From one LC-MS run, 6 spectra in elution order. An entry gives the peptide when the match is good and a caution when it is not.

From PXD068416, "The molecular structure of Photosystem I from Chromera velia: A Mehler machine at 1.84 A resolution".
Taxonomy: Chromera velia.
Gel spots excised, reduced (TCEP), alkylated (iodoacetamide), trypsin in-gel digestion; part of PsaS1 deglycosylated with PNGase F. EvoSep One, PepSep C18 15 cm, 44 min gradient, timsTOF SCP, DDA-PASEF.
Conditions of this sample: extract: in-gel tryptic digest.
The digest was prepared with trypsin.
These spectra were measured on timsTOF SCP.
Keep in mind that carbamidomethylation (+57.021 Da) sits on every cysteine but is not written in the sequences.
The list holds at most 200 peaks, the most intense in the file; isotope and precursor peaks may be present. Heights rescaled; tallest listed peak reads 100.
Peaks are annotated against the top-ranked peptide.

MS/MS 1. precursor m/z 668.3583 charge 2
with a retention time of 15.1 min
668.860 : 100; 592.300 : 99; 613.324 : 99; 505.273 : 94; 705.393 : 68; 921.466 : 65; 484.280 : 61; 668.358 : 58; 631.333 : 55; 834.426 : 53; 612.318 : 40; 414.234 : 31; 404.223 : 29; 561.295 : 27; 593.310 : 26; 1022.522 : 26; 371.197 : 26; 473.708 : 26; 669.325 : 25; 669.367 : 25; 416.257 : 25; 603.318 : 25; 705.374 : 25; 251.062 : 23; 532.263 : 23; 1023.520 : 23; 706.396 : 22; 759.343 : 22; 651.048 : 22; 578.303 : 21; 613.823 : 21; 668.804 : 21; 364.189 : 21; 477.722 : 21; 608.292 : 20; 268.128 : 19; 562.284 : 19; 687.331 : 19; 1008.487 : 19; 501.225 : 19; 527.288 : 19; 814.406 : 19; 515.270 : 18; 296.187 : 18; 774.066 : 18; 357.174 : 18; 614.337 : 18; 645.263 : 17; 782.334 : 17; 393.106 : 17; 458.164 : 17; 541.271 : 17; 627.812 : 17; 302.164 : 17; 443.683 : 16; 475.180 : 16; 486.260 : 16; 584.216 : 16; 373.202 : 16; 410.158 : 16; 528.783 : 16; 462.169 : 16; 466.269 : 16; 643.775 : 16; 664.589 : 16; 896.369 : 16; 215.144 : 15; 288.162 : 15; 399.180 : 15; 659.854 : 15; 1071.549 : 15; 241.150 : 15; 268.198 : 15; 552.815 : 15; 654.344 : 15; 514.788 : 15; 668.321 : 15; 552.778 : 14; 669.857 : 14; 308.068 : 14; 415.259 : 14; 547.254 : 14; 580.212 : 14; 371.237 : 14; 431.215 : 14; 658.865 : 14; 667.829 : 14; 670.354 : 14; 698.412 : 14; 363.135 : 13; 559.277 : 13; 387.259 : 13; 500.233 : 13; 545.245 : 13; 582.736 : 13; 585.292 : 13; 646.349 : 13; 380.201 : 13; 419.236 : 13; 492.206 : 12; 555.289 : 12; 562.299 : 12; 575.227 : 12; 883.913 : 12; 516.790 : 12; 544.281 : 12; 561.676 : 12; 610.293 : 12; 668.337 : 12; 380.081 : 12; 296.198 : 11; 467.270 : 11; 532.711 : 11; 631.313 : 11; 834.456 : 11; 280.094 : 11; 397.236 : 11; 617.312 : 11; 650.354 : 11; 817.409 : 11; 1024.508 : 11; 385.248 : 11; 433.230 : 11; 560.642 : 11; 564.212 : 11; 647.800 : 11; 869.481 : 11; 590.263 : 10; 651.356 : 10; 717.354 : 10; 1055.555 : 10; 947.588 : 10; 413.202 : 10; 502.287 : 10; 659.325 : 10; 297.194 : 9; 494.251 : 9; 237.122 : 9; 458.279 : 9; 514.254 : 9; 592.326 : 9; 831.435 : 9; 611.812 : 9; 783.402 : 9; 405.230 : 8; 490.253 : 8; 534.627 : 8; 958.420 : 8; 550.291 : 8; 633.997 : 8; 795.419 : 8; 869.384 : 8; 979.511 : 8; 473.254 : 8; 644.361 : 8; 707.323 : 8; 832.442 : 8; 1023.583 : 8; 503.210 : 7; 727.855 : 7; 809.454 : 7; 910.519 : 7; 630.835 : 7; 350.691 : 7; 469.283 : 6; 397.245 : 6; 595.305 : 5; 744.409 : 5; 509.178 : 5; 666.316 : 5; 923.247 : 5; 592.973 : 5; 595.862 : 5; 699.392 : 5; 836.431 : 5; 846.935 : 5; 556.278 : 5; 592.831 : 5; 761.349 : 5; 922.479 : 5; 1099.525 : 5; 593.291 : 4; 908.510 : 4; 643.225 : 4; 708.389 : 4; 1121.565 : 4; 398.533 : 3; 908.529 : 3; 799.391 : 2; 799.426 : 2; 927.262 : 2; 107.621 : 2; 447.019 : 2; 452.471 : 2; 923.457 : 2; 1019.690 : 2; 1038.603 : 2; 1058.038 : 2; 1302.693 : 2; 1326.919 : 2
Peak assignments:
| m/z | ion |
|---|---|
| 215.144 | b2 |
| 296.198 | b3-H2O |
| 387.259 | a4 |
| 397.245 | b4-H2O |
| 404.223 | y3 |
| 405.230 | y3 isotope |
| 415.259 | b4 |
| 431.215 | int. TSEL |
| 484.280 | b5-H2O |
| 502.287 | b5 |
| 505.273 | y4 |
| 552.778 | y10-NH3++ |
| 561.295 | y10++ |
| 592.300 | y5 |
| 611.812 | y11++ |
| 613.324 | b6-H2O |
| 631.333 | b6 |
| 659.854 | precursor-NH3++ |
| 668.358 | precursor++ |
| 705.393 | y6 |
| 706.396 | y6 isotope |
| 744.409 | b7 |
| 817.409 | y7-NH3 |
| 831.435 | b8 |
| 832.442 | b8 isotope |
| 834.426 | y7 |
| 921.466 | y8 |
| 1022.522 | y9 |
| 1023.520 | y9 isotope |
| 1121.565 | y10 |
Matches:
- ITVTSELSTTQR - 99%
Modifications: none
Theoretical neutral mass: 1334.7042 Da
Matched intensity: 30%
Bonds covered: 9 of 11

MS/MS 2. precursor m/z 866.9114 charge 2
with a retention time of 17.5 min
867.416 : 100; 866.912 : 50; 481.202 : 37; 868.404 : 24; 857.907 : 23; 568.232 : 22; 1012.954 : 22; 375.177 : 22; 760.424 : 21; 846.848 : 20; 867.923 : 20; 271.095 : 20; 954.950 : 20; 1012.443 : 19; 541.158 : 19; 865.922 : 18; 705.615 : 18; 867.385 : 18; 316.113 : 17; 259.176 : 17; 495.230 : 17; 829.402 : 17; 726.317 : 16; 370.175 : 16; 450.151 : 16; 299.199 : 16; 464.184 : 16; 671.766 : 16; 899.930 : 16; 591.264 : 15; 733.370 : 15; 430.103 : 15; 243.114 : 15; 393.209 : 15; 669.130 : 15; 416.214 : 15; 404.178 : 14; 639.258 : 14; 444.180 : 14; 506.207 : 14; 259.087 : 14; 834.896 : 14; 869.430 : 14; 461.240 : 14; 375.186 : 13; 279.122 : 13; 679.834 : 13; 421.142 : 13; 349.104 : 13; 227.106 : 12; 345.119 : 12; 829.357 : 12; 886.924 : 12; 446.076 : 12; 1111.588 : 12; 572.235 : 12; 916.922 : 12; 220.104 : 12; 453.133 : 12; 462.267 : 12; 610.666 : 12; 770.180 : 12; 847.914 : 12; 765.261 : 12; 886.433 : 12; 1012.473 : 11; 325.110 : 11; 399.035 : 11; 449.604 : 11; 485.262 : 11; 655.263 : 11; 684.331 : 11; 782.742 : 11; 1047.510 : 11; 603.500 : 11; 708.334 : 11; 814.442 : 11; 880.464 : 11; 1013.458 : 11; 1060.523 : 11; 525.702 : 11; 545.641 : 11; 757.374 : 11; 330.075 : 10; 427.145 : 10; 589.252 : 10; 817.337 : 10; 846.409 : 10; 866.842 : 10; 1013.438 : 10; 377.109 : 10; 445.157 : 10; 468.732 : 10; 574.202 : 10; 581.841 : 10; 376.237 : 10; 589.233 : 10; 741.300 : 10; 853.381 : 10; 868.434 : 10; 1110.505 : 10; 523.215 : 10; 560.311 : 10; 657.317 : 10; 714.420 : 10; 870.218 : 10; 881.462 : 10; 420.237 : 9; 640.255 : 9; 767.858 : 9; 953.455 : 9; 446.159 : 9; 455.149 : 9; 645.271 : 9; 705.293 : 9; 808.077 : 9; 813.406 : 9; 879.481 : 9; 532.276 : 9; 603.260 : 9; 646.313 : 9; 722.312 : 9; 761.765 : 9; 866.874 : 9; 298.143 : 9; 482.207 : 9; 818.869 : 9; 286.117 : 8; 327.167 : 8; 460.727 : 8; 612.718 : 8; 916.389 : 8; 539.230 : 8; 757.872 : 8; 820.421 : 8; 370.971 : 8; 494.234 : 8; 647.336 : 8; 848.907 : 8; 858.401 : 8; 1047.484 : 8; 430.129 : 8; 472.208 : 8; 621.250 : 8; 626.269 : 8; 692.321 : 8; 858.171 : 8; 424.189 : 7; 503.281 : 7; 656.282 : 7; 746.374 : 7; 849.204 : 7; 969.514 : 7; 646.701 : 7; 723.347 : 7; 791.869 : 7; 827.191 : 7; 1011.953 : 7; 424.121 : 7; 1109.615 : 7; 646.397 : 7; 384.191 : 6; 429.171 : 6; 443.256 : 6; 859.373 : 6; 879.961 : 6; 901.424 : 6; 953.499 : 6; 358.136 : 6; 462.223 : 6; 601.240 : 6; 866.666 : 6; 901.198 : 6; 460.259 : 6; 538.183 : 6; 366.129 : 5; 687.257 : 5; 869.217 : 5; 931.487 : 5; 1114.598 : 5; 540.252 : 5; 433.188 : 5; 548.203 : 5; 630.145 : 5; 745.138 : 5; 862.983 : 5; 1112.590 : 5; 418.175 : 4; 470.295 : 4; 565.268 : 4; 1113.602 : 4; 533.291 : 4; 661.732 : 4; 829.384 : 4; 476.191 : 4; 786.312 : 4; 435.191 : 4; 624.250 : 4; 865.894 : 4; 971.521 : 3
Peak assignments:
| m/z | ion |
|---|---|
| 375.186 | b4 |
| 424.189 | y5 |
| 481.202 | y6 |
| 482.207 | y6 isotope |
| 485.262 | b5-H2O |
| 503.281 | b5 |
| 560.311 | b6 |
| 568.232 | y7 |
| 646.313 | b15-H2O++ |
| 647.336 | b7 |
| 655.263 | y8 |
| 679.834 | y16++ |
| 723.347 | y17++ |
| 757.374 | b17++ |
| 757.872 | b17++ isotope |
| 760.424 | b8 |
| 791.869 | b18-H2O++ |
| 829.402 | b19++ |
| 857.907 | precursor-H2O++ |
| 858.401 | precursor-H2O++ isotope |
| 859.373 | y10 |
| 866.912 | precursor++ |
| 867.416 | precursor++ isotope |
| 867.923 | precursor++ 2nd isotope |
| 916.389 | y11 |
| 931.487 | b11 |
| 1060.523 | b12-H2O |
Matches:
- ISSSKGSLGGGFSSGGFSGG - 65%

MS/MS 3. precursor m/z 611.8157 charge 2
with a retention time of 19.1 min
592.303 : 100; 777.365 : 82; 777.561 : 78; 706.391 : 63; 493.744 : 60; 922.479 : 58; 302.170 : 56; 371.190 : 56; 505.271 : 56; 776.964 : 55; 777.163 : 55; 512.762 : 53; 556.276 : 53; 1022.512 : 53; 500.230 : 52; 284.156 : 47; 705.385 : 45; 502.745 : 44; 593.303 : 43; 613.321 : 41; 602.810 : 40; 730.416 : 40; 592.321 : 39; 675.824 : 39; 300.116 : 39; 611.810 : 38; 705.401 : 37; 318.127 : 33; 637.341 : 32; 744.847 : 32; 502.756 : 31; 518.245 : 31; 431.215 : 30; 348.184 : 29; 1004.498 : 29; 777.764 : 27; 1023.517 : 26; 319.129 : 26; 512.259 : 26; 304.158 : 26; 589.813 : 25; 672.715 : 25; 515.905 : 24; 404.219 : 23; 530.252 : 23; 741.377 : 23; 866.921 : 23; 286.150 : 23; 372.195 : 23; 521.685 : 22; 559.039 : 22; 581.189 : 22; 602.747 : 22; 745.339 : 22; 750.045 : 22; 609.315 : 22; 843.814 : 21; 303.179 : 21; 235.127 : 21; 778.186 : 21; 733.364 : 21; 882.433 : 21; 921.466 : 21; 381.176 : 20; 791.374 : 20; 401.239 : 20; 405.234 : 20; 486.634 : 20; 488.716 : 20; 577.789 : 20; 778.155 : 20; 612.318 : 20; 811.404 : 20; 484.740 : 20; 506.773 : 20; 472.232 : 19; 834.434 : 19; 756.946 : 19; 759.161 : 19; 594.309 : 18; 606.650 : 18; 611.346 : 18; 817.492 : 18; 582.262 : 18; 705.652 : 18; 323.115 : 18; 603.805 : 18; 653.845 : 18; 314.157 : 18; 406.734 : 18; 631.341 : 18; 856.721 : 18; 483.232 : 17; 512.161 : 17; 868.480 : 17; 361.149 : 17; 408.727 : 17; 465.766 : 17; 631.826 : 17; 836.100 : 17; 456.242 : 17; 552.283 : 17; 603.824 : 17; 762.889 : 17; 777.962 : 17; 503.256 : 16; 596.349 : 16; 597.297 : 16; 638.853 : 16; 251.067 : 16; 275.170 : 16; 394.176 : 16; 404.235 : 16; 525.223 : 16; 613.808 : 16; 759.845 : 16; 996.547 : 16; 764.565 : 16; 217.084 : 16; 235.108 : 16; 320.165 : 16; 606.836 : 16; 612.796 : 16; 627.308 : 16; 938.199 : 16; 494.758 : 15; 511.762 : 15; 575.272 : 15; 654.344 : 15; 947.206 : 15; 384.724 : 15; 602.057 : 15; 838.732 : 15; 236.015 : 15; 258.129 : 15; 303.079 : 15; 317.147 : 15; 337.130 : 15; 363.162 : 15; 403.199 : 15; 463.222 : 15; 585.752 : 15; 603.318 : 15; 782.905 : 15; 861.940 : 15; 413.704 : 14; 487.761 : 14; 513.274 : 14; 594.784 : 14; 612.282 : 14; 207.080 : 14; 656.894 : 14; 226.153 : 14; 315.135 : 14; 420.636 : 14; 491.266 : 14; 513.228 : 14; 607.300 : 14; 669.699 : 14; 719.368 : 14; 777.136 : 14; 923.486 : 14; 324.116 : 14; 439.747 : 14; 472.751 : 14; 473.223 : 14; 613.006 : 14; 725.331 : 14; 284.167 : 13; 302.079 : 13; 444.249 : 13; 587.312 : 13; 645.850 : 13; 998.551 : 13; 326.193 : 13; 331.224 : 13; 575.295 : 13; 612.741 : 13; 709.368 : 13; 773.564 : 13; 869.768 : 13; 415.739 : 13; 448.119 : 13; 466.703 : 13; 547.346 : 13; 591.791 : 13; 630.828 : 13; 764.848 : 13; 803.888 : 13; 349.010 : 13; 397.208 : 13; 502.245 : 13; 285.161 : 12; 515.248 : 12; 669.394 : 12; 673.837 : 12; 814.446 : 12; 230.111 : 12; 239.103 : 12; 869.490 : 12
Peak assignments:
| m/z | ion |
|---|---|
| 284.156 | b3-H2O |
| 285.161 | b3-H2O isotope |
| 286.150 | y2-NH3 |
| 300.116 | int. TSE-H2O |
| 302.170 | b3 |
| 303.179 | y2 |
| 318.127 | int. TSE |
| 371.190 | b4-H2O |
| 372.195 | b4-H2O isotope |
| 404.219 | y3 |
| 431.215 | int. TSEL |
| 500.230 | b5-H2O |
| 502.756 | y9-H2O++ |
| 503.256 | y9-H2O++ isotope |
| 505.271 | y4 |
| 511.762 | y9++ |
| 518.245 | b5 |
| 552.283 | y10-H2O++ |
| 575.272 | y5-NH3 |
| 592.303 | y5 |
| 593.303 | y5 isotope |
| 594.309 | y5 2nd isotope |
| 602.810 | precursor-H2O++ |
| 631.341 | b6 |
| 705.385 | y6 |
| 834.434 | y7 |
| 921.466 | y8 |
| 1004.498 | y9-H2O |
| 1022.512 | y9 |
| 1023.517 | y9 isotope |
Matches:
- TVTSELSTTQR - 99%
Modifications: none
Theoretical neutral mass: 1221.6201 Da
Matched intensity: 23%
Bonds covered: 8 of 10

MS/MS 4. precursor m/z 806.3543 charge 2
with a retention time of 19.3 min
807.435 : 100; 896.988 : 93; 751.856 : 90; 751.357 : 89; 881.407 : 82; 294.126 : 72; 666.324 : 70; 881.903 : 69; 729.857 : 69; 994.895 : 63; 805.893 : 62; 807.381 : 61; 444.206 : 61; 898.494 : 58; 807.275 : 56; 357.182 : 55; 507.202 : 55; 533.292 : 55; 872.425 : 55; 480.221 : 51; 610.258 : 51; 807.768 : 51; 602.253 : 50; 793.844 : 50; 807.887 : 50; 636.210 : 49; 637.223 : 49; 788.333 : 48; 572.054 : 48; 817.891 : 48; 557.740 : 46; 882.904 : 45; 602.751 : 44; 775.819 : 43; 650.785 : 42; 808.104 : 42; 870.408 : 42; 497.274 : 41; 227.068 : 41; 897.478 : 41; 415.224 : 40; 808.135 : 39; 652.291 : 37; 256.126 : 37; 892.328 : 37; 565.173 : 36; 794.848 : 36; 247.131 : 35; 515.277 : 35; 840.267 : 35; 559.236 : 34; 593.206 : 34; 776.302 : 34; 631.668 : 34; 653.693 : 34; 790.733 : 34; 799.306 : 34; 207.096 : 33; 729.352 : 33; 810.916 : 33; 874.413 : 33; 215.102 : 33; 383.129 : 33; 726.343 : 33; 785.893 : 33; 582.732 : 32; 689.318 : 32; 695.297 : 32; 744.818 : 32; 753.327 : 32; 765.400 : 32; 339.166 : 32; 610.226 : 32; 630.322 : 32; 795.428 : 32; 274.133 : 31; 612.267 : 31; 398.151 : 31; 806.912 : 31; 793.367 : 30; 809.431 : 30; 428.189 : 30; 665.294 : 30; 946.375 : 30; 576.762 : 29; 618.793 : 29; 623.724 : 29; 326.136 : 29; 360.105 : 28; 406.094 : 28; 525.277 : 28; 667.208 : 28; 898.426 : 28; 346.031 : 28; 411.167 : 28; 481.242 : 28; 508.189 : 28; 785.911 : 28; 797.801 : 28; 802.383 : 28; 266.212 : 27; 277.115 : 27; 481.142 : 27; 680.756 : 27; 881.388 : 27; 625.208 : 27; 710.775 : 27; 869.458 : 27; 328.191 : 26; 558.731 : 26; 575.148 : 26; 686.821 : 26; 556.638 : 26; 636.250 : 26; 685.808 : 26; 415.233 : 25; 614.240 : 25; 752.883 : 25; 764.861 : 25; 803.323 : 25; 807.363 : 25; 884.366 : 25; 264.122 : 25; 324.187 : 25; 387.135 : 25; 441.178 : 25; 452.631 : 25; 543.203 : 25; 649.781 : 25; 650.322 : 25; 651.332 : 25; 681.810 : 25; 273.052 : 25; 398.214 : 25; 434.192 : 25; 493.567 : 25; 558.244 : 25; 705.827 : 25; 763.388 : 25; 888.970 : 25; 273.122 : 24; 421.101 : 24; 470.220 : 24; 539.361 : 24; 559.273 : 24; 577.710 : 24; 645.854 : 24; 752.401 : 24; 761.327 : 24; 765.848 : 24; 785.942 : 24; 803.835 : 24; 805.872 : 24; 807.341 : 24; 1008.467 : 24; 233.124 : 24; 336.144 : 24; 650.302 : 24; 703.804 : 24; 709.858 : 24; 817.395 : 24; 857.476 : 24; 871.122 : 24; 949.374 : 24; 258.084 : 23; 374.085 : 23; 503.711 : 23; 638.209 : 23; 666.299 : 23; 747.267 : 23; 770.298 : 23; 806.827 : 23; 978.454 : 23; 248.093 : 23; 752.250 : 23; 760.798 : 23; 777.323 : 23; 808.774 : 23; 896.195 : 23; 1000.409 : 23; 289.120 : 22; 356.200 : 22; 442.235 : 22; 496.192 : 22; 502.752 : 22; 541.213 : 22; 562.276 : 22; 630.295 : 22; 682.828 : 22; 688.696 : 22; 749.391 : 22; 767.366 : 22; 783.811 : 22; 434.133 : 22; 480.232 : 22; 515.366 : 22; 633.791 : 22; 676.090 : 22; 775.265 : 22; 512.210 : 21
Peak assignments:
| m/z | ion |
|---|---|
| 207.096 | y2 |
| 294.126 | y3 |
| 387.135 | b4-H2O |
| 480.221 | y5 |
| 565.173 | b5 |
| 636.210 | b6 |
| 666.324 | y7 |
| 765.400 | y8 |
| 946.375 | b9 |
Matches:
- MSGECAPNVSVSVSTS - 75%

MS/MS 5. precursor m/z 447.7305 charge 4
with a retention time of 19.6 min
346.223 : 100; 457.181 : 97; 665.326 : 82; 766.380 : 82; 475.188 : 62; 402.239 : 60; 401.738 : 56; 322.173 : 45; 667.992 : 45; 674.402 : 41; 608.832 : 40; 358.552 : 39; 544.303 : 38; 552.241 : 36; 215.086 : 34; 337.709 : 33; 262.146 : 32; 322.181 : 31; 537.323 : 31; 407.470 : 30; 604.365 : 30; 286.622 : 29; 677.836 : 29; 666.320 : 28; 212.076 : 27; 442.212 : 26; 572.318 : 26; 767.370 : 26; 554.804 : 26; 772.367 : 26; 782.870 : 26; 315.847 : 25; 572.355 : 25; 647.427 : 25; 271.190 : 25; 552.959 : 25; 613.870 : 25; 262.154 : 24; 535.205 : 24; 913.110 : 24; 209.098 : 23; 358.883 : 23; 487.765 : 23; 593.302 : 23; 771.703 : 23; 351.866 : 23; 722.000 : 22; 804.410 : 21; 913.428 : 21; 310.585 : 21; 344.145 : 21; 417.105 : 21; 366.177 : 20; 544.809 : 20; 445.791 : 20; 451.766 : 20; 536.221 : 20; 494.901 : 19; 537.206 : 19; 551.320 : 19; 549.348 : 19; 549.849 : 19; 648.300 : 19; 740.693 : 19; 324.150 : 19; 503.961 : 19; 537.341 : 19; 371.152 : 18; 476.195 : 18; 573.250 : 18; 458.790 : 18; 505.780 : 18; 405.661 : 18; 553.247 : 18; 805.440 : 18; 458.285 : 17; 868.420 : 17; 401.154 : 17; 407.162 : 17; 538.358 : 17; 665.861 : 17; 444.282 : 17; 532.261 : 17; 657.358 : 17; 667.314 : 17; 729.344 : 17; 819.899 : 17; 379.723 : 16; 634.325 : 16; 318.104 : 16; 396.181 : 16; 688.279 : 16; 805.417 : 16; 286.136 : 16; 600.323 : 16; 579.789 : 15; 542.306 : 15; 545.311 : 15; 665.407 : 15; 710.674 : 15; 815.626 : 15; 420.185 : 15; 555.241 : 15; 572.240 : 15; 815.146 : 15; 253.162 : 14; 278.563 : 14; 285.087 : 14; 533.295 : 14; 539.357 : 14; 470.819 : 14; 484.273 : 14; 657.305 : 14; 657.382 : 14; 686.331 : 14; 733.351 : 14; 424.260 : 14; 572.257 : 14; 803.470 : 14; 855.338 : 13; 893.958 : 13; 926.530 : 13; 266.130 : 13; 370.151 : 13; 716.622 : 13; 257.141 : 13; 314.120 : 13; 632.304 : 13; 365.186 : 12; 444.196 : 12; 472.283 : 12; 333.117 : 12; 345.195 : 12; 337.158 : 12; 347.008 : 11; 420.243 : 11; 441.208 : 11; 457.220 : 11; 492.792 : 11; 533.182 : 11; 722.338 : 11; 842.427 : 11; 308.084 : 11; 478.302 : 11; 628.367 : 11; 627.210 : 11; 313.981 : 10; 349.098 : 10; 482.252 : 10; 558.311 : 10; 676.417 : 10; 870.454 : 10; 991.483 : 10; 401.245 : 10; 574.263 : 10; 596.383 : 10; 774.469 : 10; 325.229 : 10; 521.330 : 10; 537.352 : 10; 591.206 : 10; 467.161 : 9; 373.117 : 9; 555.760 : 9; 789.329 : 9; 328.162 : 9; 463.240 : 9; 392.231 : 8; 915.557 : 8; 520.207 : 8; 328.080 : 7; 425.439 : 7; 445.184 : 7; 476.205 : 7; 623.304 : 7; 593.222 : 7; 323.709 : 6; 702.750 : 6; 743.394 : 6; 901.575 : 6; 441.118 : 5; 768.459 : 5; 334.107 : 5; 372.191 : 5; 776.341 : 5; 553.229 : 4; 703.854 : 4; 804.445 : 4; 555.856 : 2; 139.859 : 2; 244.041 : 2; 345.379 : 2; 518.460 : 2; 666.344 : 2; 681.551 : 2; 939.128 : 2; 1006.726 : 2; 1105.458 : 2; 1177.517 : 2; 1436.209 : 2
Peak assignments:
| m/z | ion |
|---|---|
| 253.162 | b2-NH3 |
| 286.622 | y5++ |
| 337.709 | b6++ |
| 344.145 | y6++ |
| 401.738 | b7++ |
| 457.181 | y4-H2O |
| 458.285 | b8++ |
| 458.790 | b8++ isotope |
| 475.188 | y4 |
| 476.195 | y4 isotope |
| 537.341 | b5 |
| 542.306 | b9-H2O++ |
| 551.320 | b9++ |
| 572.240 | y5 |
| 600.323 | b10-NH3++ |
| 608.832 | b10++ |
| 657.358 | b11++ |
| 657.382 | b6-NH3 |
| 674.402 | b6 |
| 855.338 | y7-H2O |
| 915.557 | b8 |
Matches:
- IRPVAHQIWDPHFGD - 98%
Modifications: none
Theoretical neutral mass: 1786.8903 Da
Matched intensity: 16%
Bonds covered: 7 of 14

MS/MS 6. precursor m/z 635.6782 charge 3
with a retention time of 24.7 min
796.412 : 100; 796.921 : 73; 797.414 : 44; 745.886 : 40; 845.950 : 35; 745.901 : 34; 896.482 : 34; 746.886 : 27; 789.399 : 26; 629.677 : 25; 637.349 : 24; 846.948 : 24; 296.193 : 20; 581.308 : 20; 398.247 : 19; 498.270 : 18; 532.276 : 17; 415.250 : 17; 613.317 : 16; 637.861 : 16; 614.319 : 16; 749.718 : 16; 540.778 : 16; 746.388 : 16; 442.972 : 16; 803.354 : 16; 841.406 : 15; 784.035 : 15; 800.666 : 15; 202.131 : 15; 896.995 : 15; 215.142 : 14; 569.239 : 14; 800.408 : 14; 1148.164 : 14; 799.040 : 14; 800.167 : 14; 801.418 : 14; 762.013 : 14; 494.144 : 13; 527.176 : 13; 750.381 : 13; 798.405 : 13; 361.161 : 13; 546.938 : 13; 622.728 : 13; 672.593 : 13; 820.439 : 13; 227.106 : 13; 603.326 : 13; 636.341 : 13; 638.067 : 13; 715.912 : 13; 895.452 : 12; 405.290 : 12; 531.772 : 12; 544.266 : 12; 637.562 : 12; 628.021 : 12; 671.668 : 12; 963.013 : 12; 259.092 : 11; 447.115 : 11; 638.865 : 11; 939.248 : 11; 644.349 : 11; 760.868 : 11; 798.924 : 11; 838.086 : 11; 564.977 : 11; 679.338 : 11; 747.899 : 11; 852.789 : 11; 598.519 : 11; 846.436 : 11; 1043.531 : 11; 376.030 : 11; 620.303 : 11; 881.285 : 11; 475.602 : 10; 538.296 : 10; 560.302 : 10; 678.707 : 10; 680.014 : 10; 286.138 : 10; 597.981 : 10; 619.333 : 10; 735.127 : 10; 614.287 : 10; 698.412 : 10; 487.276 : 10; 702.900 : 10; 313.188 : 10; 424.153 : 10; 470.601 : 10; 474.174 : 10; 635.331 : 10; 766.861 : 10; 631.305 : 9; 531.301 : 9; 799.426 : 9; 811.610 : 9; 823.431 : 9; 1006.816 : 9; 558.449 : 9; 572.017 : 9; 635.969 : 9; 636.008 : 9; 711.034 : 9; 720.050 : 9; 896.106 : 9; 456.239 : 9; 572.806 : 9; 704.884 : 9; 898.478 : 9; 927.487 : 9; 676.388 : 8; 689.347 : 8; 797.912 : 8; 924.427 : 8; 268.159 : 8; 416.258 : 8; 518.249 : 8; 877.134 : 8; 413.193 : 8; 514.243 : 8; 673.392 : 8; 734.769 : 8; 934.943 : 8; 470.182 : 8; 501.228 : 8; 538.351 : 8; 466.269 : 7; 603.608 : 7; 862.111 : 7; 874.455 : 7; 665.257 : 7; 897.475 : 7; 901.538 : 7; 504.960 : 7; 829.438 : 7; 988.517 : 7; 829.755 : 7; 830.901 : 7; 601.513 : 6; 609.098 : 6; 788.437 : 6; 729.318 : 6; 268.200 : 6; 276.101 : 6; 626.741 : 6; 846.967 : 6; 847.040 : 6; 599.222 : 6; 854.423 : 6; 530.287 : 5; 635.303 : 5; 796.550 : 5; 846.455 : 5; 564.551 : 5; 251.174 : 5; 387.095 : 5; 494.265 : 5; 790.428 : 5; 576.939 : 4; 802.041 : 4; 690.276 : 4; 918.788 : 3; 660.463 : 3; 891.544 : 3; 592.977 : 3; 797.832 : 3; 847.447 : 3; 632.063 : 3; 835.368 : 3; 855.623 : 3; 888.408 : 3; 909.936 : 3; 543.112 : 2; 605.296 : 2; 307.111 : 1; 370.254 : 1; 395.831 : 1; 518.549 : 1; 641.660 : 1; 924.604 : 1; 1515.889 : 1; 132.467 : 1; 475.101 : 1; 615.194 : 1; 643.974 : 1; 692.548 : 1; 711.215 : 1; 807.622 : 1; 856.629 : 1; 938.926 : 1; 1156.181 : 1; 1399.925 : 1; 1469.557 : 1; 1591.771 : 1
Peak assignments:
| m/z | ion |
|---|---|
| 215.142 | b2 |
| 296.193 | b3-H2O |
| 415.250 | b4 |
| 487.276 | y7++ |
| 572.806 | y9-NH3++ |
| 581.308 | y9++ |
| 597.981 | y15+++ |
| 613.317 | b6-H2O |
| 629.677 | precursor-H2O+++ |
| 637.861 | y10++ |
| 715.912 | b13++ |
| 745.886 | y12++ |
| 746.388 | y12++ isotope |
| 746.886 | y12++ 2nd isotope |
| 796.412 | y13++ |
| 800.408 | b14-NH3++ |
| 845.950 | y14++ |
| 846.455 | y14++ isotope |
| 896.482 | y15++ |
Matches:
- ITVTSELSTTQRLWNR - 90%
Modifications: none
Theoretical neutral mass: 1904.0116 Da
Matched intensity: 21%
Bonds covered: 8 of 15